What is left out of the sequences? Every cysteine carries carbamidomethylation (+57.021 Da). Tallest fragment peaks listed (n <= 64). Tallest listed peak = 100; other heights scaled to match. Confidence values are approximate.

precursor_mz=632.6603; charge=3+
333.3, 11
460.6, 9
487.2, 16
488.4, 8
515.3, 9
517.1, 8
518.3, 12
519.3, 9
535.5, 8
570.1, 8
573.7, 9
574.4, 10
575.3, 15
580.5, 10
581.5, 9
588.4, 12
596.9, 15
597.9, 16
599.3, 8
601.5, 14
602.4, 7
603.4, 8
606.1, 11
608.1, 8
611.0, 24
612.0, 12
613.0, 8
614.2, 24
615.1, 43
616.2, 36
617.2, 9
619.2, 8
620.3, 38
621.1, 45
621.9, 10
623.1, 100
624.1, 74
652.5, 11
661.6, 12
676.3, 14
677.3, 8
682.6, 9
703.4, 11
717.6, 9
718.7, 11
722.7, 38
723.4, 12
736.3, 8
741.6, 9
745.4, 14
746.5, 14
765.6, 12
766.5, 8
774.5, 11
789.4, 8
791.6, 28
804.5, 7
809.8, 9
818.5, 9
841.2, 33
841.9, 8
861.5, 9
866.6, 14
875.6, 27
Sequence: no confident match
Precursor neutral mass: 1894.959 Da

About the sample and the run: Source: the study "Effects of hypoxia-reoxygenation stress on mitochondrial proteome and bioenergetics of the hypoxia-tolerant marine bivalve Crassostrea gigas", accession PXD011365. The sample analysed here came from Magallana gigas. Recorded for this sample: material: gill mitochondria; extract: phosphoprotein-enriched mitochondrial proteins. The proteins had been digested by trypsin. Low-resolution MS/MS; allow 0.5 m/z on fragment masses.